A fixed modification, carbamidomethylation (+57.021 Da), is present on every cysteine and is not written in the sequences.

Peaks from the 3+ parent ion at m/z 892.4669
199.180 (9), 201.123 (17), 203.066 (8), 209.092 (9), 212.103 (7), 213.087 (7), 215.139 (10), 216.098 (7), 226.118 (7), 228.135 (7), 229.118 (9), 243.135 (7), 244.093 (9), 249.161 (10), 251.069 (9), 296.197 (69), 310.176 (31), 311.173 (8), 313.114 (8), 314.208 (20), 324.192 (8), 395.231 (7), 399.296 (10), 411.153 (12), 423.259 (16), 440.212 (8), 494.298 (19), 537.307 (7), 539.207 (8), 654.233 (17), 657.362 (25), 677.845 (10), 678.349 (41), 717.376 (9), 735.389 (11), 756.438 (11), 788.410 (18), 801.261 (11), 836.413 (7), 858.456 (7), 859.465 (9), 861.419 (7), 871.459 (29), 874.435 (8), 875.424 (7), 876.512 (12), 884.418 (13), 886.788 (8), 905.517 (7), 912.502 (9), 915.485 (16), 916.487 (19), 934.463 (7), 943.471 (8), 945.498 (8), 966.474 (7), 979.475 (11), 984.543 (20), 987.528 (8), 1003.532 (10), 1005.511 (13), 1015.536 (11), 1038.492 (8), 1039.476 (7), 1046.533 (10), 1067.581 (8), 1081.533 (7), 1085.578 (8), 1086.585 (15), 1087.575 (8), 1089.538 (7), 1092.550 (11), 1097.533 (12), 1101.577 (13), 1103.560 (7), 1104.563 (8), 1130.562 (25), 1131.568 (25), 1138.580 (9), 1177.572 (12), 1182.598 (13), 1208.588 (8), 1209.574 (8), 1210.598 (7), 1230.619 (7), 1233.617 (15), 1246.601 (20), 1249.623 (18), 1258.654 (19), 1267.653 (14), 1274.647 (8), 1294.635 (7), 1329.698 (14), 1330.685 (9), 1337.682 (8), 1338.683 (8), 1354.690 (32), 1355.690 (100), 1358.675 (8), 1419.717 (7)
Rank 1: KSALNAYDAAVEIAKDNLAATCPIR (prob. 0.99)
Mods: only the fixed ones
Formula: C115H191N33O38S
Theoretical neutral mass: 2674.3749 Da
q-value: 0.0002
Ions assigned: {"717.38": "y6", "788.41": "y7", "871.46": "y16 2+", "886.79": "p-NH3 3+", "934.46": "b9", "1005.51": "b10", "1015.54": "y9", "1081.53": "y20 2+", "1104.56": "b11", "1130.56": "y10", "1131.57": "y10 isotope", "1138.58": "y21 2+", "1230.62": "y23 2+", "1233.62": "b12", "1258.65": "y11", "1329.70": "y12"}
Likely interfering peptide: VTLIPGDGIGPEISDAVK (2+), giving b2 201.12, b3 314.21, y8 858.46, y9 915.49, y11 1085.58, y14 1354.69

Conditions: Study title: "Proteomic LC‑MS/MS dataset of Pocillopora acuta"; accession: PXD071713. Source species: Pocillopora acuta. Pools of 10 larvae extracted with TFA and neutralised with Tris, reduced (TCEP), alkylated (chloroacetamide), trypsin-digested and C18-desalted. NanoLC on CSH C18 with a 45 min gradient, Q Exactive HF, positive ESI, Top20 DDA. Experimental condition: material: whole larvae (pool of 10); time: planula larva. The peptides result from digestion with trypsin. Instrument: Q Exactive HF (fragmentation by HCD).